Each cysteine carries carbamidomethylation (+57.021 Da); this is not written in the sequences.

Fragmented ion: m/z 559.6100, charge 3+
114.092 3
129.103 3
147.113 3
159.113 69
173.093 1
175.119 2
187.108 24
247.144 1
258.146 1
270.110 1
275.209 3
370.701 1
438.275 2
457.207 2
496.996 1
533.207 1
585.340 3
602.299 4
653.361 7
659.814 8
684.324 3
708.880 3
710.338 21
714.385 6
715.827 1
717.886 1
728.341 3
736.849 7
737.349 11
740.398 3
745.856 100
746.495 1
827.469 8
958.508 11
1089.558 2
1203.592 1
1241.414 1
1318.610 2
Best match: SVATDNMMLEFYKK
Match confidence: good, 90%
Mods: none
Elemental formula: C74H117N17O23S2
Calculated monoisotopic mass: 1675.7950 Da
Precursor mass error: +7.9 ppm
Explained intensity: 89%
Backbone bonds with an ion: 12 of 13
Protein match: Rho GTPase-activating protein 44 (ARHGAP44, Q17R89)
Location: 493-506
Observed mass: 1675.808 Da
Peak assignments:
114.092 3 ?
129.103 3 y1-H2O
147.113 3 y1
159.113 69 a2
173.093 1 int(AT)
175.119 2 ?
187.108 24 b2
247.144 1 ?
258.146 1 b3
270.110 1 ?
275.209 3 y2
370.701 1 ?
438.275 2 y3
457.207 2 ?
496.996 1 ?
533.207 1 ?
585.340 3 y4
602.299 4 y9++
653.361 7 ?
659.814 8 y10++
684.324 3 ?
708.880 3 ?
710.338 21 y11++
714.385 6 y5
715.827 1 ?
717.886 1 ?
728.341 3 ?
736.849 7 y12-H2O++
737.349 11 y12-NH3++
740.398 3 ?
745.856 100 y12++
746.495 1 ?
827.469 8 y6
958.508 11 y7
1089.558 2 y8
1203.592 1 y9
1241.414 1 ?
1318.610 2 y10

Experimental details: Biological source: Homo sapiens. MS2 fragmentation method: HCD.